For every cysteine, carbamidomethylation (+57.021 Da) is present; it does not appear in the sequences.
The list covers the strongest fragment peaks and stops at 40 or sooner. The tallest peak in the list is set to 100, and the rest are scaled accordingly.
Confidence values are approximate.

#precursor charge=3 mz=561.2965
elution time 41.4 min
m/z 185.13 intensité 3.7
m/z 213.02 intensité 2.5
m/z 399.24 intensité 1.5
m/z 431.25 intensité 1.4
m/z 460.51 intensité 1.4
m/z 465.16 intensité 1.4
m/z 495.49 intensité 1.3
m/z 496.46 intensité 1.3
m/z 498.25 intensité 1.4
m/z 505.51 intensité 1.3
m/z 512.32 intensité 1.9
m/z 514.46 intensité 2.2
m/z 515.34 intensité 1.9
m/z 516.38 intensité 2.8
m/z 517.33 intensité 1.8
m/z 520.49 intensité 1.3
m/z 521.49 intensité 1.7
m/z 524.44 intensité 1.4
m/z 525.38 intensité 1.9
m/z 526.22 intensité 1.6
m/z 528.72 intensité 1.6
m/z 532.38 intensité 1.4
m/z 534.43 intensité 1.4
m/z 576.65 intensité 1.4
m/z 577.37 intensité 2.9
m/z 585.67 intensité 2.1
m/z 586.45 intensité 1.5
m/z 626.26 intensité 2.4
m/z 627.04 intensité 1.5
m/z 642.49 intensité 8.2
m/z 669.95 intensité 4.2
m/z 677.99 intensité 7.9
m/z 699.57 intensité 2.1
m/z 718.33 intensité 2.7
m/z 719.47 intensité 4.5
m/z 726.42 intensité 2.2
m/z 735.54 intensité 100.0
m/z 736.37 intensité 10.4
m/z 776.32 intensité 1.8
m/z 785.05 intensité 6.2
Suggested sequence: LVDAIQLSEHESAAAK 0.99
Modified residues: none; Formula: C72H120N20O26; Monoisotopic mass: 1680.8683 Da; Cleavages seen: 5 of 15; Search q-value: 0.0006; Neutral mass: 1680.868 Da; Stretches of unproven order: Q6-K16
Matched peaks:
mz,ion
185.13,a2
213.02,b2
585.67,y11^2+
642.49,y12^2+
677.99,y13^2+
726.42,y14-H2O^2+
735.54,y14^2+
785.05,y15^2+

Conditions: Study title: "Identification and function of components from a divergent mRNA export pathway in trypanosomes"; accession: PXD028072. Sample from Trypanosoma cruzi Dm28c. Affinity-purified proteins were run into 4–12% NuPAGE gel, silver-stained, excised and digested in-gel with trypsin; peptides were analysed by nano LC-MS/MS on C18 with an Orbitrap (data-dependent CID). The sample: strain: Dm28c; treatment: pull-down bait TcSub2. Protein cleavage by trypsin. Instrument of acquisition: LTQ Orbitrap XL ETD. Fragment masses are of low resolution, good to about 0.5 m/z.